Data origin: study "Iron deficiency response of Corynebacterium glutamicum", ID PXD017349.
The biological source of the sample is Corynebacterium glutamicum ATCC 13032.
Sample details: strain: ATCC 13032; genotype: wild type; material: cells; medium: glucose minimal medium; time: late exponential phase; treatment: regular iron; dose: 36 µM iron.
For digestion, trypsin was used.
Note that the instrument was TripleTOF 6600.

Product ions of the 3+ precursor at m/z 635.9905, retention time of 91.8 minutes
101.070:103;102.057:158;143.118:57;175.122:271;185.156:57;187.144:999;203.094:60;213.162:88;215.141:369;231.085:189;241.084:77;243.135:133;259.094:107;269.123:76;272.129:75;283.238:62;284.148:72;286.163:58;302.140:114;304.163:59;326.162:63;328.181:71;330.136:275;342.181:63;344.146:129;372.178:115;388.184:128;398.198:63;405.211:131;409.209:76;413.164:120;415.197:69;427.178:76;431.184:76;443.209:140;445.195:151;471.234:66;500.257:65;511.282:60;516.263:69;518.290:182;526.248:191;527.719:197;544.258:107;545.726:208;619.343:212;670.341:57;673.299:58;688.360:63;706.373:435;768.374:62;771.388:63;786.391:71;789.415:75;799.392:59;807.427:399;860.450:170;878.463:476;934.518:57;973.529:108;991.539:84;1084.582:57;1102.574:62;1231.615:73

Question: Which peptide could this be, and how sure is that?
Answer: TIDDVIEEIATSTLTER, probability 0.99

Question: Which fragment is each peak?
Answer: a_2+ at 187.14 | y_8+ at 878.46 | y_6+ at 706.37 | y_7+ at 807.43 | b_2+ at 215.14 | y_1+ at 175.12 | y_5+ at 619.34 | b_5-H2O+ at 526.25 | y_4+ at 518.29 | y_8-H2O+ at 860.45 | immonium E at 102.06 | b_4+ at 445.20 | IE internal at 243.14 | y_3+ at 405.21 | IDD internal at 344.15 | y_3-NH3+ at 388.18 | IEE internal at 372.18 | y_9-H2O+ at 973.53 | EE internal at 259.09 | b_5+ at 544.26 | VI internal at 213.16 | y_9+ at 991.54 | EE-H2O internal at 241.08 | b_4-H2O+ at 427.18 | y_7-H2O+ at 789.42 | y_11-H2O+ at 1231.62 | b_7+ at 786.39 | y_6-H2O+ at 688.36 | b_7-H2O+ at 768.37 | y_10-H2O+ at 1102.57 | y_2+ at 304.16

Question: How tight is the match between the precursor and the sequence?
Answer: Theory gives m/z 635.9932; the error is then -4.3 ppm.

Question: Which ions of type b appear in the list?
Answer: b2, b4, b5 and b7.